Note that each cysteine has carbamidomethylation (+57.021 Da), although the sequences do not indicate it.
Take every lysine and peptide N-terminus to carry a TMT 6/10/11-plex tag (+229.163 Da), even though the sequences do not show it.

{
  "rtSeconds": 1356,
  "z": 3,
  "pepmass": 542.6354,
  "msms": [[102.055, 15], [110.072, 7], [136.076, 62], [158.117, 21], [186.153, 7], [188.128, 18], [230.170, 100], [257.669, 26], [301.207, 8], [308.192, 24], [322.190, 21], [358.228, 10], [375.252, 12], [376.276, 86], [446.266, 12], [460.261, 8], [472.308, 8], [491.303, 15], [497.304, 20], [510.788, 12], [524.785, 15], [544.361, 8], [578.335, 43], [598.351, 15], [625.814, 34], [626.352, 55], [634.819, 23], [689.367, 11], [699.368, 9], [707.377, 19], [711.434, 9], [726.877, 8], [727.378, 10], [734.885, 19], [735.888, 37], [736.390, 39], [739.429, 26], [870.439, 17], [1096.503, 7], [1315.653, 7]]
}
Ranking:
* AGREIYESDK | 99%
Formula: C65[13C]8H118N16[15N]2O23 | Precursor mass error: +1.1 ppm | Matched intensity: 59% | Backbone bonds with an ion: 9 of 9 | Source protein: Titin (Ttn, A2ASS6) | Residues: 4380-4389 | Species: Mus musculus
Fragment ions: 102.055 (Imm-E), 136.076 (Imm-Y), 230.170 (intact tag), 257.669 (b(3)++), 301.207 (b(1)+), 322.190 (b(4)++), 358.228 (b(2)+), 376.276 (y(1)+), 460.261 (b(6)++), 491.303 (y(2)+), 497.304 (b(3)-NH3+), 524.785 (b(7)++), 578.335 (y(3)+), 625.814 (b(9)++), 689.367 (y(4)-H2O+), 707.377 (y(4)+), 739.429 (b(5)-NH3+), 870.439 (y(5)+)

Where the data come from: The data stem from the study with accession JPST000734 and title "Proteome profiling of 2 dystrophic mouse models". organism=Mus musculus. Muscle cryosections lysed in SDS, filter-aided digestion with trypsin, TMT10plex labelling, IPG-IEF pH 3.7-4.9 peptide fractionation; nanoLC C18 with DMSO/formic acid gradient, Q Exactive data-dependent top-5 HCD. Experimental condition: strain: C57BL/6 background; material: tibialis anterior muscle; health: mixed: healthy and Duchenne muscular dystrophy models; multiplexed genotypes: wild type, mdx, mdx52 (3 mice each); fraction: IEF fraction 66. The digestion used trypsin. These are HCD spectra acquired on Q Exactive.